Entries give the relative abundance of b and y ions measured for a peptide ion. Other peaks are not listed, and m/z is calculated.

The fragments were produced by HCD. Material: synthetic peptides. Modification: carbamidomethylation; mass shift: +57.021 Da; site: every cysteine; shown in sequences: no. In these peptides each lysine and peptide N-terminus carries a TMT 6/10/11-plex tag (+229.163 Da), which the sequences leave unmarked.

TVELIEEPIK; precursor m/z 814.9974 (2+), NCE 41
331.218: 61% [b1]
376.276: 63% [y1]
430.286: 35% [b2]
489.360: 8% [y2]
559.329: 100% [b3]
586.413: 56% [y3]
672.413: 51% [b4]
715.455: 7% [y4]
785.497: 19% [b5]
844.498: 6% [y5]
914.540: 17% [b6]
957.582: 3% [y6]
1043.582: 7% [b7]
1070.666: 2% [y7]

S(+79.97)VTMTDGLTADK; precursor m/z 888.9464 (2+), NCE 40
376.276: 100% [y1]
397.169: 16% [b1]
491.303: 18% [y2]
562.340: 18% [y3]
663.387: 21% [y4]
776.472: 5% [y5]
833.493: 29% [y6]
944.400: 2% [b6]
948.520: 6% [y7]
1049.568: 7% [y8]
1180.608: 4% [y9]
1281.656: 4% [y10]

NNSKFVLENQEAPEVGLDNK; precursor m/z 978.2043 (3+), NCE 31
344.213: 2% [b1]
376.276: 10% [y1]
437.763: 2% [y6(2+)]
451.777: 2% [b4(2+)]
490.319: 26% [y2]
525.311: 4% [b5(2+)]
550.811: 19% [y8(2+)]
574.845: 15% [b6(2+)]
586.330: 4% [y9(2+)]
605.346: 14% [y3]
631.387: 14% [b7(2+)]
695.908: 17% [b8(2+)]
718.430: 5% [y4]
752.930: 15% [b9(2+)]
775.451: 30% [y5]
816.959: 25% [b10(2+)]
874.520: 13% [y6]
881.480: 69% [b11(2+)]
902.546: 4% [b4]
916.999: 100% [b12(2+)]
942.499: 4% [y15(2+)]
965.525: 2% [b13(2+)]
1003.562: 4% [y7]
1016.033: 2% [y16(2+)]
1030.047: 17% [b14(2+)]
1049.614: 2% [b5]
1079.581: 15% [b15(2+)]
1100.615: 73% [y8]
1108.092: 5% [b16(2+)]
1148.683: 4% [b6]
1164.634: 5% [b17(2+)]
1171.652: 19% [y9]
1194.662: 2% [y17(2+)]
1222.147: 10% [b18(2+)]
1261.767: 4% [b7]
1279.169: 2% [b19(2+)]
1300.695: 10% [y10]
1390.809: 5% [b8]
1428.753: 2% [y11]
1504.852: 1% [b9]
1542.796: 2% [y12]
1761.954: 2% [b11]
1832.991: 5% [b12]

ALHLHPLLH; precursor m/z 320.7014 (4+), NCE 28
156.077: 100% [y1]
240.152: 66% [y4(2+)]
267.836: 4% [b5(3+)]
269.161: 36% [y2]
276.179: 20% [b3(2+)]
289.505: 3% [y7(3+)]
301.207: 62% [b1]
308.682: 4% [y5(2+)]
332.721: 2% [b4(2+)]
365.224: 2% [y6(2+)]
382.245: 35% [y3]
401.250: 9% [b5(2+)]
414.291: 72% [b2]
433.753: 2% [y7(2+)]
479.298: 22% [y4]
506.319: 1% [b7(2+)]
551.350: 84% [b3]
616.357: 2% [y5]
664.434: 35% [b4]